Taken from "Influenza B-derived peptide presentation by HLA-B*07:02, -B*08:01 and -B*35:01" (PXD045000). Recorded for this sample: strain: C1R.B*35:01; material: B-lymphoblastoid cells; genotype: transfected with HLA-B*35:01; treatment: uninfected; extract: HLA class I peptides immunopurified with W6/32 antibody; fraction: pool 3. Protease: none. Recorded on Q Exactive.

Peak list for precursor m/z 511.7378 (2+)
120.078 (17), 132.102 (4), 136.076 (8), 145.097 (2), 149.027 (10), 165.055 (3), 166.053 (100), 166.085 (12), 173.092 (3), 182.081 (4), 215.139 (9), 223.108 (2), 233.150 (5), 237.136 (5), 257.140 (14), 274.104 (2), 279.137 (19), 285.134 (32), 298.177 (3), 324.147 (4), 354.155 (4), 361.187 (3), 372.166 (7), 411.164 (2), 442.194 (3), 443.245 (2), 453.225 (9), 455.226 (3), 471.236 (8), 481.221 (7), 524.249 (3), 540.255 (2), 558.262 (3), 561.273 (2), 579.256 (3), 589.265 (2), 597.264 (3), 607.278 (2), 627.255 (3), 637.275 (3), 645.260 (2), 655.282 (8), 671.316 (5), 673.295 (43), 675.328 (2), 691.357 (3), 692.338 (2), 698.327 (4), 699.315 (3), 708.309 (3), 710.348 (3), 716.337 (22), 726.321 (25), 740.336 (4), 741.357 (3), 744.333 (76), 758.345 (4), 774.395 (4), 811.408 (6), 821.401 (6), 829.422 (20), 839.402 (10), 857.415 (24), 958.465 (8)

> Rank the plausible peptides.
HFSVSDALM[+15.9949] (99%)

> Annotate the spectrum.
{"166.05": "y1", "744.33": "b7", "673.30": "b6", "285.13": "b2", "726.32": "b7-H2O", "857.42": "b8", "716.34": "a7", "829.42": "a8", "279.14": "y2", "120.08": "Imm-F", "257.14": "a2", "839.40": "b8-H2O", "215.14": "y2-CH4SO", "453.23": "b4-H2O", "471.24": "b4", "655.28": "b6-H2O", "372.17": "b3", "821.40": "y8-CH4SO", "354.16": "b3-H2O", "558.26": "b5", "540.26": "b5-H2O", "274.10": "int. SDA"}

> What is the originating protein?
Death-inducer obliterator 1 (DIDO1, Q9BTC0), residues 1513 to 1521.

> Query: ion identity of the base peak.
Peak m/z 166.053 -> y1: the last residue (M), charge 1+.

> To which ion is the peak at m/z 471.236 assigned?
The peak at m/z 471.236 comes from b4, that is, the first 4 residues (HFSV), charge 1+.

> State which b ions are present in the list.
b2, b3, b4, b5, b6, b7 and b8.